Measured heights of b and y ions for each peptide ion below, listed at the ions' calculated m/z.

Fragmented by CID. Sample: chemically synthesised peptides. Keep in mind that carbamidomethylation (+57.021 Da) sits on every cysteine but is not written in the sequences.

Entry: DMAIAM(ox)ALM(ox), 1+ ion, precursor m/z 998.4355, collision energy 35
```text
[350.174,0.020] <y3>
[431.196,0.010] <b4>
[497.210,0.150] <y4>
[502.233,0.040] <b5>
[568.247,0.270] <y5>
[649.268,0.200] <b6>
[681.331,0.130] <y6>
[720.305,0.600] <b7>
[752.368,0.150] <y7>
[833.390,1.000] <b8>
[883.409,0.010] <y8>
```

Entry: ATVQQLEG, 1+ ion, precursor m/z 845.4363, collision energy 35
```text
[400.219,0.050] <b4>
[446.225,0.080] <y4>
[528.278,0.220] <b5>
[574.283,0.100] <y5>
[641.362,0.830] <b6>
[673.352,0.080] <y6>
[770.404,1.000] <b7>
```

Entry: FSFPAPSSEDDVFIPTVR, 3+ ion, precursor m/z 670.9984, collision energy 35
```text
[235.108,0.020] <b2>
[236.648,0.020] <y4^2+>
[293.190,0.020] <y5^2+>
[366.724,0.040] <y6^2+>
[375.235,0.020] <y3>
[382.176,0.040] <b3>
[472.288,1.000] <y4>
[473.771,0.240] <y8^2+>
[479.229,0.020] <b4>
[550.266,0.310] <b5>
[585.372,0.210] <y5>
[595.806,0.010] <y10^2+>
[639.322,0.020] <y11^2+>
[647.319,0.030] <b6>
[731.365,0.230] <y13^2+>
[732.440,0.400] <y6>
[734.351,0.060] <b7>
[766.883,0.030] <y14^2+>
[815.410,0.550] <y15^2+>
[821.383,0.020] <b8>
[831.509,0.020] <y7>
[888.944,0.190] <y16^2+>
[932.460,0.060] <y17^2+>
[946.536,0.010] <y8>
[950.425,0.010] <b9>
[1065.452,0.010] <b10>
[1180.479,0.150] <b11>
[1279.548,0.220] <b12>
[1426.616,0.210] <b13>
[1539.700,0.050] <b14>
```

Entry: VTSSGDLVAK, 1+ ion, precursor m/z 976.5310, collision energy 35
```text
[317.218,0.150] <y3>
[375.187,0.010] <b4>
[430.302,1.000] <y4>
[432.209,0.070] <b5>
[545.329,0.140] <y5>
[547.236,0.200] <b6>
[602.351,0.270] <y6>
[660.320,0.870] <b7>
[689.383,0.420] <y7>
[759.388,0.940] <b8>
[776.415,0.790] <y8>
[830.425,0.550] <b9>
[877.463,0.120] <y9>
```

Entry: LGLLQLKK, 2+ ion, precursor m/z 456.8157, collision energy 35
```text
[147.113,0.357] <y1>
[171.113,0.143] <b2>
[275.208,0.214] <y2>
[284.197,0.714] <b3>
[315.221,0.071] <y5^2+>
[371.763,0.857] <y6^2+>
[383.763,0.214] <b7^2+>
[388.292,0.357] <y3>
[397.281,0.357] <b4>
[400.274,0.929] <y7^2+>
[516.350,1.000] <y4>
[525.340,0.214] <b5>
[629.434,0.857] <y5>
[638.424,0.357] <b6>
[742.519,0.286] <y6>
[766.519,0.571] <b7>
[799.540,0.428] <y7>
```

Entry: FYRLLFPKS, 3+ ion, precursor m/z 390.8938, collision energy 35
```text
[166.102,0.043] <y3^2+>
[234.145,0.130] <y2>
[239.637,0.145] <y4^2+>
[290.666,0.072] <b4^2+>
[296.179,0.014] <y5^2+>
[311.139,0.043] <b2>
[331.198,1.000] <y3>
[347.208,0.739] <b5^2+>
[352.721,0.014] <y6^2+>
[420.742,0.493] <b6^2+>
[430.771,0.449] <y7^2+>
[467.240,0.043] <b3>
[469.268,0.058] <b7^2+>
[478.266,0.826] <y4>
[512.303,1.000] <y8^2+>
[533.316,0.087] <b8^2+>
[580.324,0.072] <b4>
[591.350,0.087] <y5>
[693.408,0.261] <b5>
[840.477,0.087] <b6>
```

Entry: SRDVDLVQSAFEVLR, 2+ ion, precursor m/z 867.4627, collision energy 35
```text
[359.167,0.080] <b3>
[387.271,0.070] <y3>
[458.236,0.020] <b4>
[475.259,0.030] <y8^2+>
[516.314,0.020] <y4>
[573.263,0.680] <b5>
[663.382,0.040] <y5>
[674.331,0.010] <b12^2+>
[686.347,0.060] <b6>
[734.420,0.040] <y6>
[785.415,0.070] <b7>
[821.452,0.110] <y7>
[823.947,0.010] <y14^2+>
[913.474,0.050] <b8>
[949.510,0.140] <y8>
[1000.506,0.020] <b9>
[1048.579,0.140] <y9>
[1071.543,0.040] <b10>
[1161.663,1.000] <y10>
[1218.611,0.030] <b11>
[1276.690,0.100] <y11>
[1347.654,0.150] <b12>
[1375.758,0.090] <y12>
[1446.722,0.040] <b13>
[1490.785,0.100] <y13>
[1559.806,0.090] <b14>
```

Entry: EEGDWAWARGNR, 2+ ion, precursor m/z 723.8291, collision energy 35
```text
[346.183,0.020] <y3>
[415.723,0.010] <y7^2+>
[508.762,1.000] <y8^2+>
[573.322,0.010] <y5>
[594.786,0.260] <y10^2+>
[659.308,0.130] <y11^2+>
[688.257,0.010] <b6>
[1101.475,0.010] <b9>
[1272.539,0.030] <b11>
```

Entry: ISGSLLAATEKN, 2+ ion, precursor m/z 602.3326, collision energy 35
```text
[201.123,0.105] <b2>
[258.145,0.105] <b3>
[261.156,0.158] <y2>
[345.177,0.158] <b4>
[390.198,0.211] <y3>
[430.248,0.316] <y8^2+>
[458.261,0.316] <b5>
[473.764,0.105] <y9^2+>
[491.246,0.631] <y4>
[502.275,0.211] <y10^2+>
[536.306,0.790] <b11^2+>
[545.791,0.368] <y11^2+>
[562.283,0.631] <y5>
[571.345,0.474] <b6>
[633.320,0.842] <y6>
[642.382,0.368] <b7>
[713.419,0.421] <b8>
[746.404,0.737] <y7>
[814.467,0.158] <b9>
[859.488,0.211] <y8>
[943.509,0.474] <b10>
[946.520,0.105] <y9>
[1003.542,0.526] <y10>
[1071.604,1.000] <b11>
[1090.574,0.211] <y11>
```

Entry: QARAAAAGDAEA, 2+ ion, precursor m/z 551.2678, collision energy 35
```text
[200.103,0.020] <b2>
[219.098,0.060] <y2>
[290.135,0.010] <y3>
[405.162,0.030] <y4>
[427.241,0.040] <b4>
[442.223,0.090] <b10^2+>
[462.183,0.020] <y5>
[498.278,0.290] <b5>
[506.744,1.000] <b11^2+>
[533.220,0.870] <y6>
[569.315,0.160] <b6>
[604.257,0.030] <y7>
[640.353,0.080] <b7>
[812.401,0.080] <b9>
[883.438,0.150] <b10>
```

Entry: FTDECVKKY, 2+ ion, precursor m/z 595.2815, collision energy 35
```text
[182.081,0.120] <y1>
[249.123,0.380] <b2>
[310.176,0.690] <y2>
[349.189,0.010] <y5^2+>
[364.150,0.260] <b3>
[413.710,0.180] <y6^2+>
[438.271,0.390] <y3>
[440.697,0.020] <b7^2+>
[471.223,0.780] <y7^2+>
[493.193,0.150] <b4>
[504.745,1.000] <b8^2+>
[521.747,0.850] <y8^2+>
[537.340,0.170] <y4>
[653.224,0.150] <b5>
[697.370,0.460] <y5>
[752.292,0.510] <b6>
[826.413,0.690] <y6>
[880.387,0.310] <b7>
[941.440,0.970] <y7>
[1008.482,0.260] <b8>
[1042.487,0.110] <y8>
```

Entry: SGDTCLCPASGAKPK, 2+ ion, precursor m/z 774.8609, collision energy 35
```text
[244.166,0.090] <y2>
[260.088,0.010] <b3>
[361.135,0.030] <b4>
[372.261,0.050] <y3>
[443.298,0.020] <y4>
[500.319,0.090] <y5>
[514.781,0.030] <y10^2+>
[521.166,0.050] <b5>
[587.351,0.160] <y6>
[594.797,0.130] <y11^2+>
[634.250,0.110] <b6>
[645.321,0.630] <y12^2+>
[658.388,0.040] <y7>
[701.808,0.020] <b14^2+>
[702.834,0.140] <y13^2+>
[731.345,0.040] <y14^2+>
[755.441,1.000] <y8>
[794.281,0.100] <b7>
[915.472,0.650] <y9>
[962.371,0.070] <b9>
[1028.556,0.260] <y10>
[1049.403,0.050] <b10>
[1106.424,0.010] <b11>
[1177.461,0.100] <b12>
[1188.586,0.110] <y11>
[1289.634,0.010] <y12>
[1305.556,0.150] <b13>
[1402.609,0.010] <b14>
```

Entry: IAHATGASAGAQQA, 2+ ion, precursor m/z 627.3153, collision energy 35
```text
[218.114,0.060] <y2>
[311.669,0.020] <b7^2+>
[346.172,0.040] <y3>
[417.209,0.010] <y4>
[419.214,0.010] <b10^2+>
[454.733,0.040] <b11^2+>
[474.231,0.050] <y5>
[518.762,0.170] <b12^2+>
[551.294,0.010] <b6>
[582.791,1.000] <b13^2+>
[780.400,0.130] <b9>
[837.421,0.060] <b10>
[908.458,0.270] <b11>
[1036.517,0.340] <b12>
```

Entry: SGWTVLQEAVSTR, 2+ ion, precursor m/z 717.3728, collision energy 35
```text
[276.167,0.140] <y2>
[331.140,0.100] <b3>
[363.199,0.770] <y3>
[432.188,0.080] <b4>
[452.248,0.010] <y8^2+>
[462.267,0.420] <y4>
[501.783,0.030] <y9^2+>
[531.256,0.210] <b5>
[533.304,0.270] <y5>
[552.306,0.210] <y10^2+>
[644.340,0.270] <b6>
[645.346,0.220] <y11^2+>
[662.347,0.330] <y6>
[673.857,0.050] <y12^2+>
[772.399,0.140] <b7>
[790.405,0.580] <y7>
[901.441,0.150] <b8>
[903.489,1.000] <y8>
[972.479,0.330] <b9>
[1002.558,0.240] <y9>
[1071.547,0.890] <b10>
[1103.605,0.230] <y10>
[1158.579,0.130] <b11>
[1259.627,0.060] <b12>
```